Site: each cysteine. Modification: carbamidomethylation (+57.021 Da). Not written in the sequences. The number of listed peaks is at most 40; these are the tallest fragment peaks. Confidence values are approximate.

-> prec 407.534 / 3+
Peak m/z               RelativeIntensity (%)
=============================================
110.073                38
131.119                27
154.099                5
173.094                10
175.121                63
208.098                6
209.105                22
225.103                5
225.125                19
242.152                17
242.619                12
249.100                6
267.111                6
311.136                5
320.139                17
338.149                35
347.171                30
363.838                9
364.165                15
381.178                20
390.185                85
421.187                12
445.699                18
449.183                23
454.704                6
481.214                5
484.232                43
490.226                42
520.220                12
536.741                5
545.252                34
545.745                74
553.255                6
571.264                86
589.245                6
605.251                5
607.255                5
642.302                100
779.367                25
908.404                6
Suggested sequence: IQAEHASHGDR (confidence 99%)
PTMs: none
Molecular formula: C49H77N19O18
Monoisotopic mass: 1219.5694 Da
Matched intensity: 84%
Cleavages seen: 8 of 10
Organism: Homo sapiens
Peak assignments: 642.302 is y6, 571.264 is y5, 390.185 is y7^2, 545.745 is y10-NH3^2, 175.121 is y1, 484.232 is y4, 490.226 is y9^2, 110.073 is Imm-H, 338.149 is internal-AEH, 545.252 is y10-H2O^2, 347.171 is y3, 779.367 is y7, 209.105 is internal-HA, 381.178 is y7-H2O^2, 225.125 is b2-NH3, 445.699 is y8-H2O^2, 242.152 is b2, 320.139 is internal-AEH-H2O, 242.619 is y4^2, 267.111 is internal-EH, 553.255 is y5-H2O, 454.704 is y8^2, 249.100 is internal-EH-H2O, 908.404 is y8, 225.103 is internal-SH

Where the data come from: Sample organism: Homo sapiens. Digestion was done with trypsin. Fragmented by HCD.